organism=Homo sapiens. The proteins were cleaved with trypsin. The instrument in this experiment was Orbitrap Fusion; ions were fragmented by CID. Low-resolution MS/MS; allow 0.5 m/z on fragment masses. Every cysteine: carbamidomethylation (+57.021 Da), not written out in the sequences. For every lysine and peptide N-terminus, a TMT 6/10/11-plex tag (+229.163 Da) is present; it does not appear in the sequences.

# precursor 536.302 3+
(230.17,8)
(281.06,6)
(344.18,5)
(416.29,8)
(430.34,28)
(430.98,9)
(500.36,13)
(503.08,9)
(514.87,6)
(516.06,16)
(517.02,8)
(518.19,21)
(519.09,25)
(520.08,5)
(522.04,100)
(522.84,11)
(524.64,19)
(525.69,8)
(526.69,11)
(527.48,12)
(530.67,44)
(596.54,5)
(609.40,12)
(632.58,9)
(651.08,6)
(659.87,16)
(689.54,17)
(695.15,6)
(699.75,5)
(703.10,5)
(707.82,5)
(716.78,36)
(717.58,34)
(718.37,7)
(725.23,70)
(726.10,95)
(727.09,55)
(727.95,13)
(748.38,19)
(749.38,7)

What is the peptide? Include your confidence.
NASKPSSSTNR
How sure: 0.99
Runners-up: n/a

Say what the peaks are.
344.18 is b1, 430.34 is b4^2, 522.04 is b6^2, 530.67 is precursor-H2O^3, 609.40 is b8^2, 632.58 is y10^2, 659.87 is b9^2, 716.78 is b10^2, 748.38 is y7, 749.38 is y7 M+1